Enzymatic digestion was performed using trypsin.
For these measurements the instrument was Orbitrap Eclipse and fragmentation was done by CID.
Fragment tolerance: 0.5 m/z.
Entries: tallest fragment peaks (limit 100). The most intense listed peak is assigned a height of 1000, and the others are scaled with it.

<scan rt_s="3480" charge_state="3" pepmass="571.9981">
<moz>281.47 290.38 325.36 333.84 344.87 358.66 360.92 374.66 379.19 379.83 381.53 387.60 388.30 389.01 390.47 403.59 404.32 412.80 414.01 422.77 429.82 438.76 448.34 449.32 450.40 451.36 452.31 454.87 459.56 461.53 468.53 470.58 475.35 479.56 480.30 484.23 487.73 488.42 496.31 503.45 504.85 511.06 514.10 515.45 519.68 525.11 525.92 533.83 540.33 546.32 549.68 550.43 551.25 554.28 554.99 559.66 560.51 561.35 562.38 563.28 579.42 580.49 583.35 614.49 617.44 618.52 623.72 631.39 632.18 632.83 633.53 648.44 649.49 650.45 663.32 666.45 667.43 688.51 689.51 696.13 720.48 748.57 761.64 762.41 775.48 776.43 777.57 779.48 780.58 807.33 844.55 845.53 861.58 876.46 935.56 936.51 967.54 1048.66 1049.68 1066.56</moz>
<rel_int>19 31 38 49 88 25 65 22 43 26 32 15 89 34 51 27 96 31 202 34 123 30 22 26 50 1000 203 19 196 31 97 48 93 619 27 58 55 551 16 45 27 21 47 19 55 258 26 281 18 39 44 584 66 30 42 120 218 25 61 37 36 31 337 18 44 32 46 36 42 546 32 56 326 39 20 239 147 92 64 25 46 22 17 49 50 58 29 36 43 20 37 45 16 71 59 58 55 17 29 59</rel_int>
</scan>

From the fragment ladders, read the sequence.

The precursor ion at m/z 571.9981 carries charge 3+, so its neutral mass is 1712.972 Da.

y ladder as read from the C-terminus, with water plus a proton (19.018) as the base:
y1 451.36: +432.34 = K(+304.21)
y2 579.42: +128.06 = Q
y3 666.45: +87.03 = S
y4 779.48: +113.03 = L/I
Remainder from the last y ion to MH+: 934.50 = a gap of unknown composition

In the b series, reading runs from the N-terminus and begins at a proton (1.007):
b1 404.32: +403.31 = V with the terminal +304.21
b2 475.35: +71.03 = A
b3 546.32: +70.97 = A
b4 617.44: +71.12 = A
b5 688.51: +71.07 = A
b6 775.48: +86.97 = S
b7 935.56: +160.08 = C(+57.02)
b8 1048.66: +113.10 = L/I
(MH+ - H2O) less the final b ion: 647.31 = a gap of unknown composition

[TMTpro]-VAAAASC[Carbamidomethyl]LSQK[TMTpro] is the matched peptide, and its calculated mass is 1712.974 Da. The steps do not tell L from I, so the letters chosen there are not shown by the ladders.

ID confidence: very strong
Assigned peaks: b5++ 344.87; b6++ 388.30; b1 404.32; y1 451.36; y1 iso1 452.31; b7-H2O++ 459.56; b7++ 468.53; b2 475.35; b8++ 525.11; b3 546.32; y2 579.42; b4 617.44; b10++ 632.83; y3-H2O 648.44; y3 666.45; b5 688.51; b6 775.48; y4 779.48; b7 935.56; b8 1048.66